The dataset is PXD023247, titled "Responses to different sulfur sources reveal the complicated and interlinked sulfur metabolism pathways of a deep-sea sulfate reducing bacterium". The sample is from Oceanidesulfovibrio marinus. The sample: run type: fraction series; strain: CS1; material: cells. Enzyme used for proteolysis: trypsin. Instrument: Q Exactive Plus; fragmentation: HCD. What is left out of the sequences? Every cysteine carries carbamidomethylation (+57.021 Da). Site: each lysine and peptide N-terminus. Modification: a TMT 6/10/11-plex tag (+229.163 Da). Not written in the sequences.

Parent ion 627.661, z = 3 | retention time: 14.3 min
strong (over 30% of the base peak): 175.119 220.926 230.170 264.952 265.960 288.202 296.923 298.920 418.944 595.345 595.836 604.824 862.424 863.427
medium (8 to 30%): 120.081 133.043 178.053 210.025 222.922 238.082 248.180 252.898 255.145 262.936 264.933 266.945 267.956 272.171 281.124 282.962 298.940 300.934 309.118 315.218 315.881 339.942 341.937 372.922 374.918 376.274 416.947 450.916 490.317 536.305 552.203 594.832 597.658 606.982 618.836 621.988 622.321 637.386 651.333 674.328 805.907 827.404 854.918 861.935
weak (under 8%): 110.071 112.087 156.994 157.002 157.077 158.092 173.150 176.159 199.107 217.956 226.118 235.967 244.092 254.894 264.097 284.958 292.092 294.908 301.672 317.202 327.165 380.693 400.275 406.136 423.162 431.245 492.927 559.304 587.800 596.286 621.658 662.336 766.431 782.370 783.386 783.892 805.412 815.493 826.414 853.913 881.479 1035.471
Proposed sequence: SNQNSCFGQKPR
Assignment confidence: high, 90%
Intensity explained: 19% | Cleavages seen: 7 of 11 | Protein match: DNA-directed RNA polymerase subunit beta (rpoB, A0ABX6NLD5) | Protein positions: 759-770 | Stretches of unproven order: S5-Q9
What each peak is: 175.119 y1 +R, 272.171 y2 +P, 315.218 y3++ +K, 604.824 y8++, 317.202 b1 +S, 431.245 b2 +N, 559.304 b3 +Q, 805.412 b10++, 158.092 y1-NH3, 255.145 y2-NH3, 621.658 prec-H2O+++, 621.988 prec-NH3+++, 112.087 immonium R-NH3, 120.081 immonium F, 133.043 immonium C(cam), 230.170 cleaved tag, 622.321 prec-NH3+++ M+1